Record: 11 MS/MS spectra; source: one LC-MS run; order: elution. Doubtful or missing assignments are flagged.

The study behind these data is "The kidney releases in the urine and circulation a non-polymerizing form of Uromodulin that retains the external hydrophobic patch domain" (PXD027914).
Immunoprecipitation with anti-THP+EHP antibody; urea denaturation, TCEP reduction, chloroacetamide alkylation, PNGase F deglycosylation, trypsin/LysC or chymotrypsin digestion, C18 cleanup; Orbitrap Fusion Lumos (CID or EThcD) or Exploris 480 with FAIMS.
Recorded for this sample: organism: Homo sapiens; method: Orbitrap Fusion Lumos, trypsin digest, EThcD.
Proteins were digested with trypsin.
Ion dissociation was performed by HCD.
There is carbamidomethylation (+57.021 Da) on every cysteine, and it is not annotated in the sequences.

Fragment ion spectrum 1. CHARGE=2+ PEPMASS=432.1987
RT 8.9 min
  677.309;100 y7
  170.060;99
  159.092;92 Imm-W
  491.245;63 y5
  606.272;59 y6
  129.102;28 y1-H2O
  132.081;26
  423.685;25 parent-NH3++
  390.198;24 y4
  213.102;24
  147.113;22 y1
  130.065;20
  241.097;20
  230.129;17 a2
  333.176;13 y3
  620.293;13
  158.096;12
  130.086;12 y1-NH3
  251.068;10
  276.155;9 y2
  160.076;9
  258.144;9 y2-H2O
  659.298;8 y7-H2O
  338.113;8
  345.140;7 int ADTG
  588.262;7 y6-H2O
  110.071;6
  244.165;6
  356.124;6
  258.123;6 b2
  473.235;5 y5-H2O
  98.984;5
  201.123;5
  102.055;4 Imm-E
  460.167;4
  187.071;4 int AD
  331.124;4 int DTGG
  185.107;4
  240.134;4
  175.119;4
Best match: WADTGGEK
Reliability: 99%
Error: +0.9 ppm; Explained intensity: 65%; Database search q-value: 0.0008; Neutral mass: 862.383 Da

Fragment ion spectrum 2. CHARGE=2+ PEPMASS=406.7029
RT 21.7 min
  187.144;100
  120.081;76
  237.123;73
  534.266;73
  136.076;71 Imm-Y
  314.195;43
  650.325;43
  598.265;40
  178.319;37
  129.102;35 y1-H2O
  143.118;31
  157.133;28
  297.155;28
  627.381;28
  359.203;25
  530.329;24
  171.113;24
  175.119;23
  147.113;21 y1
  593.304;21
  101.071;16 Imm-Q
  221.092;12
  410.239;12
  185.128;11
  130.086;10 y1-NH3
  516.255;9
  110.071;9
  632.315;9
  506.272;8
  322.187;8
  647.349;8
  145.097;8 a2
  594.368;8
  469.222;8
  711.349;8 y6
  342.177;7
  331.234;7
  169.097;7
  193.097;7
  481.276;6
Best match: TAMQAYK
Reliability: 90%
Error: +1.7 ppm; Explained intensity: 17%; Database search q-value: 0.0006; Neutral mass: 811.391 Da

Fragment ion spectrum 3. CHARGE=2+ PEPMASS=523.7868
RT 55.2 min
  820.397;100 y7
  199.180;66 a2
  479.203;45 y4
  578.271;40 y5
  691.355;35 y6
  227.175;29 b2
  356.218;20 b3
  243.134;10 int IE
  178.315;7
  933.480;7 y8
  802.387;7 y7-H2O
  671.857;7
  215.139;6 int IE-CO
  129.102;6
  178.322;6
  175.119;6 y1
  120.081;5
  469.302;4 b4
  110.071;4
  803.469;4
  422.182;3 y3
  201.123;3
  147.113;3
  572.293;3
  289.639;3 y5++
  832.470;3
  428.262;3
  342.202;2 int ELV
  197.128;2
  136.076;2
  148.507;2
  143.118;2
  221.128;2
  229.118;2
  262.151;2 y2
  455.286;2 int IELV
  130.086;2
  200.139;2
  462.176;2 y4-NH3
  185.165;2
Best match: LIELVGCSR
Reliability: 99%
Error: +0.0 ppm; Explained intensity: 85%; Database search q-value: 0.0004; Neutral mass: 1045.559 Da

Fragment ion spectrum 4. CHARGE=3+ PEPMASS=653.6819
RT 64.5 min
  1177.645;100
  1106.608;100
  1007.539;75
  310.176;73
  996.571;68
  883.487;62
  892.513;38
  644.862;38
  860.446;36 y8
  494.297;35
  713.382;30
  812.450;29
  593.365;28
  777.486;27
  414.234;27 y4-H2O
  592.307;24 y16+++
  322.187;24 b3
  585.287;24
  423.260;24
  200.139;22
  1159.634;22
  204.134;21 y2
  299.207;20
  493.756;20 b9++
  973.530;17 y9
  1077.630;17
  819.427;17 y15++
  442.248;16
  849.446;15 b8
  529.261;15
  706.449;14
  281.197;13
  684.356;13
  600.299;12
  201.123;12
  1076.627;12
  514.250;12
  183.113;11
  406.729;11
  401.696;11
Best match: LAHVEGLEHLTQAQLDGK
Reliability: 90%
Error: +0.9 ppm; Explained intensity: 17%; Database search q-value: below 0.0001; Neutral mass: 1958.024 Da
Another precursor seems to contribute: KAVDDAIVALYK/2 at m/z 653.38, with 200.139 b2, 299.207 b3, 310.176 y2, 423.260 y3, 494.297 y4, 529.261 b5, 593.365 y5, 600.299 b6, 706.449 y6, 713.382 b7, 777.486 y7, 812.450 b8, 883.487 b9, 892.513 y8, 996.571 b10, 1007.539 y9, 1106.608 y10, 1159.634 b11, 1177.645 y11

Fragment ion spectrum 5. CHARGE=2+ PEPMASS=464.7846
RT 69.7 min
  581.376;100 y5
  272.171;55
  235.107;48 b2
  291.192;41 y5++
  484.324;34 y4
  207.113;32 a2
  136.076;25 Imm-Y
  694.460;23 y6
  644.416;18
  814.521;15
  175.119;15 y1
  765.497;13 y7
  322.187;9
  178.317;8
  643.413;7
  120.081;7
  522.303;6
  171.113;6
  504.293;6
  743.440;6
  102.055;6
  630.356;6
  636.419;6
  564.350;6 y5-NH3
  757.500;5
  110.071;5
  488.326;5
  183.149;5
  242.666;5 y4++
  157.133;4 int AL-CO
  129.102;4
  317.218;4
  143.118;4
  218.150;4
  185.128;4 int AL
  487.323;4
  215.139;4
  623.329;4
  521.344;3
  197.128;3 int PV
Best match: YALPPVIR
Reliability: 99%
Error: +0.5 ppm; Explained intensity: 63%; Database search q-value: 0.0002; Neutral mass: 927.555 Da

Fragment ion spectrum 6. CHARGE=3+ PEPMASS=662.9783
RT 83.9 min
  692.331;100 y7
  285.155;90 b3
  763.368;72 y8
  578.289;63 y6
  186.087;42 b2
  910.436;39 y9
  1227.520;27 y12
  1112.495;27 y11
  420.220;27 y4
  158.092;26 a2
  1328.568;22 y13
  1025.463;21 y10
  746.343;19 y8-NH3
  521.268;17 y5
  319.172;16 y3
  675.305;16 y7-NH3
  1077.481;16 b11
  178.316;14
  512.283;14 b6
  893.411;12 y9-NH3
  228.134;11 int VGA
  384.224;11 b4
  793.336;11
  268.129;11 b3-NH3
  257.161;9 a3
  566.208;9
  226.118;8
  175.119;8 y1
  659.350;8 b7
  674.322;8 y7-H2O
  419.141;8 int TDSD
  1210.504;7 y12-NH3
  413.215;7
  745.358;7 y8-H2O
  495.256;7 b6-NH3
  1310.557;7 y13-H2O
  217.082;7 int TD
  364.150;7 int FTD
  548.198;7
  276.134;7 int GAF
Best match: NAVVGAFTDSDFANGTTGSR
Reliability: 99%
Error: +2.6 ppm; Explained intensity: 93%; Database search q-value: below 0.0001; Neutral mass: 1985.913 Da

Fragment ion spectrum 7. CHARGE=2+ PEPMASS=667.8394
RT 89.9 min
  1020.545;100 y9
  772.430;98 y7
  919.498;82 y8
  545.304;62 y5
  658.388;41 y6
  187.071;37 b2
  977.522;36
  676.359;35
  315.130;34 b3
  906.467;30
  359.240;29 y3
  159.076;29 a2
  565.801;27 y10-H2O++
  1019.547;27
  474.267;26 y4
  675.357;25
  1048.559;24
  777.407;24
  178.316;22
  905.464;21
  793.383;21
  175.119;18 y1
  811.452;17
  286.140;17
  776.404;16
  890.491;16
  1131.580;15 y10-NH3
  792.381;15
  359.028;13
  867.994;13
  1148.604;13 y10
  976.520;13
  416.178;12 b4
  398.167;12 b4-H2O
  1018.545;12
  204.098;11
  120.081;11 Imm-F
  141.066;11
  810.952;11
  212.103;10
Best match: GEQTFNLADLAR
Reliability: 99%
Error: +1.2 ppm; Explained intensity: 60%; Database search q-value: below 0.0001; Neutral mass: 1333.664 Da

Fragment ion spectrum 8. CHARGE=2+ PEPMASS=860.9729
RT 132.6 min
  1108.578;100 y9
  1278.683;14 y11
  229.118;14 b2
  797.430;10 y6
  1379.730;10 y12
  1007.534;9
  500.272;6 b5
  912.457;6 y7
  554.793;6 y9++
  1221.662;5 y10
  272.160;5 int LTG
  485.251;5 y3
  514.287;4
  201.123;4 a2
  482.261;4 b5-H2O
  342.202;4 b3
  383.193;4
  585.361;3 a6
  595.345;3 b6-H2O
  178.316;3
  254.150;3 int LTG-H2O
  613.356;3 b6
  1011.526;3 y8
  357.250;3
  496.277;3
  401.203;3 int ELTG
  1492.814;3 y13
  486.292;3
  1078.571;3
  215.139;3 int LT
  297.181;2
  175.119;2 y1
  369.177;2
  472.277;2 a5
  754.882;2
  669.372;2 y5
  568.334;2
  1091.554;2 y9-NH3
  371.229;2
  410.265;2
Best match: VELTGLPVDQAIFYR
Reliability: 90%
Error: +6.8 ppm; Explained intensity: 84%; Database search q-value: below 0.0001; Neutral mass: 1719.931 Da

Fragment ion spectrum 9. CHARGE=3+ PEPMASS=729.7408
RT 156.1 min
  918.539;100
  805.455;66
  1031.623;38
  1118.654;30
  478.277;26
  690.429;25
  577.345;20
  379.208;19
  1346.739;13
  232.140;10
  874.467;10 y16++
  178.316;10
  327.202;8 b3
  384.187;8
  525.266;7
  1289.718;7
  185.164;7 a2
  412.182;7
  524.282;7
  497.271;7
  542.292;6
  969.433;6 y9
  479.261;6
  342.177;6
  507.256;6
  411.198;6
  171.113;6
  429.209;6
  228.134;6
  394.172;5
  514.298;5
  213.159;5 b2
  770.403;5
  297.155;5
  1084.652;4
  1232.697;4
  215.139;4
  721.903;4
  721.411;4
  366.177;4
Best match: VLNLPLVDKLIAFEAM(+15.99)EGAK
Reliability: 60%
Neutral mass: 2186.201 Da
Another precursor seems to contribute: LGGNSLLDLVVFGR/2 at m/z 730.41, with 171.113 b2, 228.134 b3, 232.140 y2, 342.177 b4, 379.208 y3, 429.209 b5, 478.277 y4, 542.292 b6, 577.345 y5, 690.429 y6, 770.403 b8, 805.455 y7, 918.539 y8, 1031.623 y9, 1118.654 y10, 1232.697 y11, 1289.718 y12, 1346.739 y13

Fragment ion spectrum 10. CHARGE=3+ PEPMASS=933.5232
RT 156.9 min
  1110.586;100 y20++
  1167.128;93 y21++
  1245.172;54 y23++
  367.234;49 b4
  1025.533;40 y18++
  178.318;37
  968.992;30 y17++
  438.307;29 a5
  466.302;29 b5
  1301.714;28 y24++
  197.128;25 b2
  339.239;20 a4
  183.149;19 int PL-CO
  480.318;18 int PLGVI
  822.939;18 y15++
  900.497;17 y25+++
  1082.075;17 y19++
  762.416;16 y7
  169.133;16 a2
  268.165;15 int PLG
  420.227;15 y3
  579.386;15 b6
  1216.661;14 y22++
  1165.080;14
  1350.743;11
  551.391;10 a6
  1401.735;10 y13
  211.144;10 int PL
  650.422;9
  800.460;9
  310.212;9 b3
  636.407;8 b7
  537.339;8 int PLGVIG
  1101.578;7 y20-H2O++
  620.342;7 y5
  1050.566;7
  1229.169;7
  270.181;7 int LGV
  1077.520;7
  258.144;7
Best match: VPLGVIGIIYESRPNVTIDAASLCLK
Reliability: 99%
Error: +2.4 ppm; Explained intensity: 88%; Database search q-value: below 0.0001; Neutral mass: 2797.548 Da

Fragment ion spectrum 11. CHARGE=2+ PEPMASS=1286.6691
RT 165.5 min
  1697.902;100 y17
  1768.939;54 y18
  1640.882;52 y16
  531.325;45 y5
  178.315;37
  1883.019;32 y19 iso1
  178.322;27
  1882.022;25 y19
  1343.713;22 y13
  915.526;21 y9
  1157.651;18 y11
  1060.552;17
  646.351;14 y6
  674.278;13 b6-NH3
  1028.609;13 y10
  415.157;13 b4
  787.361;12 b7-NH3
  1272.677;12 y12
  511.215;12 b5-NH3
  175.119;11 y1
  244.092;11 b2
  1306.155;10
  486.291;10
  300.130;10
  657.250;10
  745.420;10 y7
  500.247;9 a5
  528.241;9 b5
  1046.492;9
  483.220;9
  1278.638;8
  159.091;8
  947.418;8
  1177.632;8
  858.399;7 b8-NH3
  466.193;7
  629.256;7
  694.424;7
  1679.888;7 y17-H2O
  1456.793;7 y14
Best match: NENGLYLAGPSLADELGLVDGSVLR
Reliability: 99%
Error: +2.2 ppm; Explained intensity: 73%; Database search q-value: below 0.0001; Neutral mass: 2571.324 Da